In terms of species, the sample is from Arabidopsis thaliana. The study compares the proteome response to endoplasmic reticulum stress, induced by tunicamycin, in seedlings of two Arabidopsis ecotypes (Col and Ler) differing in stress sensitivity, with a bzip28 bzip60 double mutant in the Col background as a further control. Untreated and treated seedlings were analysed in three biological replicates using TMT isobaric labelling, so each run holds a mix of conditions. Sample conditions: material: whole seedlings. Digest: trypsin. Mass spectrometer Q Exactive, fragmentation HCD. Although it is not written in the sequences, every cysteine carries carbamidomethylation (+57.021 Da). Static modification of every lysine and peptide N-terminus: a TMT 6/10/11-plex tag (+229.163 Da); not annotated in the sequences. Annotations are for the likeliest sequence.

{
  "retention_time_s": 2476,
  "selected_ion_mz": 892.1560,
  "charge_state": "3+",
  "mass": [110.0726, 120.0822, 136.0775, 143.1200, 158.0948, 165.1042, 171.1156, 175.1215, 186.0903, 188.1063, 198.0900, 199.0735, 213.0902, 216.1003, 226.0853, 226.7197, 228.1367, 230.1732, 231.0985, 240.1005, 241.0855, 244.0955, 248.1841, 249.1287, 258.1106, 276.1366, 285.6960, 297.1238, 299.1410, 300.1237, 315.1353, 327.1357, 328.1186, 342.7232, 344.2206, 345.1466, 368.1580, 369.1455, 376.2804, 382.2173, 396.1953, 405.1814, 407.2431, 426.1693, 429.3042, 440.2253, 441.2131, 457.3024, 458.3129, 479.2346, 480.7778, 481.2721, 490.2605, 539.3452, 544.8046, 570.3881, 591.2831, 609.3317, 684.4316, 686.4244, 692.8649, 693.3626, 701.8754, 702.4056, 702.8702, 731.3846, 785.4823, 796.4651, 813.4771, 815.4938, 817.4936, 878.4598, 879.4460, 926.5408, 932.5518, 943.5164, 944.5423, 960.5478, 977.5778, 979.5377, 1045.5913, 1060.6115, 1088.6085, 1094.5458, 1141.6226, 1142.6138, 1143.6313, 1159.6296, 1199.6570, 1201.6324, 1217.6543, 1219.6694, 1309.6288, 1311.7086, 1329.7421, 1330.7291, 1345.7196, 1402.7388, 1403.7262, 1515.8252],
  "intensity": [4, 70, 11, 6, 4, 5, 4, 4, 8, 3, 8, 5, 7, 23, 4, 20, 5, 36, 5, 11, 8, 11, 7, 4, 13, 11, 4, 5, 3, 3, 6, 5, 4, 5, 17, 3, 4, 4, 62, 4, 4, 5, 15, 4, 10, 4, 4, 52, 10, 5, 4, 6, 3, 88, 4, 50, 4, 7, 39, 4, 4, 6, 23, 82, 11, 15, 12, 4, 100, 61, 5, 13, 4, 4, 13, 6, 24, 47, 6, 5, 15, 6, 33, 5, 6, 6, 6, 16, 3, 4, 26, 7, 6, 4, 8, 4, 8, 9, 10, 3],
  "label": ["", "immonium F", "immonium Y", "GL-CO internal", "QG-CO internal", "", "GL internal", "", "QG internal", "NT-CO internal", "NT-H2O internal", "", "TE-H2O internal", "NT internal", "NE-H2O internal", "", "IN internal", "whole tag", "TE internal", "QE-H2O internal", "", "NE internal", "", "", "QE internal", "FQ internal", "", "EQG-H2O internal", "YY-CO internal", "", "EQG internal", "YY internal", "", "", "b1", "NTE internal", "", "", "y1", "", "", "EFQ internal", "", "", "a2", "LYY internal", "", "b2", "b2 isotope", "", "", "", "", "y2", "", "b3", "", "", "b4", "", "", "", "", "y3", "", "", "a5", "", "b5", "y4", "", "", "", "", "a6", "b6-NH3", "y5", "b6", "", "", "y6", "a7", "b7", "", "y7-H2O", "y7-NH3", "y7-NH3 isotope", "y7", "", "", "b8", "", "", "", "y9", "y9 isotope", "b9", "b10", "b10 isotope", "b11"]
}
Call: NIINEFQEQGLNTELYYK
Chance of being right: 0.99
Calculated mass: 2673.4056 Da | Precursor error: +15.2 ppm | Intensity explained: 80% | Bond coverage: 17 of 17 | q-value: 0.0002